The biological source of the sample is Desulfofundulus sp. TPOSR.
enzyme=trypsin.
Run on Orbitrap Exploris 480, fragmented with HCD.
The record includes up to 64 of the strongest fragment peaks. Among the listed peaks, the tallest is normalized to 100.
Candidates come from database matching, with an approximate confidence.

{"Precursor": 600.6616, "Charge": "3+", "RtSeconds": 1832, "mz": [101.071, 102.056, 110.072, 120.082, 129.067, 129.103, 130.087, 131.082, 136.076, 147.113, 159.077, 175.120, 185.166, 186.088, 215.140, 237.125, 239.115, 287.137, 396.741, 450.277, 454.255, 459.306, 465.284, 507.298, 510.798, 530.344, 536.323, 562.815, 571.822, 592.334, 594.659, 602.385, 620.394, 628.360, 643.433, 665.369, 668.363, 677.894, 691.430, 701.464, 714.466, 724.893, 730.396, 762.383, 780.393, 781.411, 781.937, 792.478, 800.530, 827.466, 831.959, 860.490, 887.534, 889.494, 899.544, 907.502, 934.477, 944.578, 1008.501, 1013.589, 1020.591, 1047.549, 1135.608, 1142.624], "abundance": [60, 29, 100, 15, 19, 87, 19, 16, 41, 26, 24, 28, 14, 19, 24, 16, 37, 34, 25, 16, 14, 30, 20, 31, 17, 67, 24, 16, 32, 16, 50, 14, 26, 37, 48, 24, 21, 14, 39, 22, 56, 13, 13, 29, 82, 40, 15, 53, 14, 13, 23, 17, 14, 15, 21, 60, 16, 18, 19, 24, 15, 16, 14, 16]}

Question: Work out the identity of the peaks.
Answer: 147.11 = y1 +K; 620.39 = y5; 691.43 = y6 +A; 792.48 = y7 +T; 396.74 = y7^2+; 907.50 = y8 +D; 454.26 = y8^2+; 1020.59 = y9 +L; 510.80 = y9^2+; 1135.61 = y10 +D; 724.89 = y13^2+ +LAE; 831.96 = y15^2+ +TL; 239.12 = b2 +HT; 465.28 = b4 +LL; 536.32 = b5 +A; 665.37 = b6 +E; 780.39 = b7 +D; 1008.50 = b9 +LD; 129.10 = y1-H2O; 130.09 = y1-NH3; 889.49 = y8-H2O; 762.38 = b7-H2O; 594.66 = precursor-H2O^3+; 215.14 = internal TL; 102.06 = imm(E); 110.07 = imm(H); 120.08 = imm(F)

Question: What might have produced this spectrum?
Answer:
- HTLLAEDLDTAVRFAK, firm, 99%

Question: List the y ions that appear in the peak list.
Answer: y1, y5, y6, y7, y8, y9, y10, y13 and y15.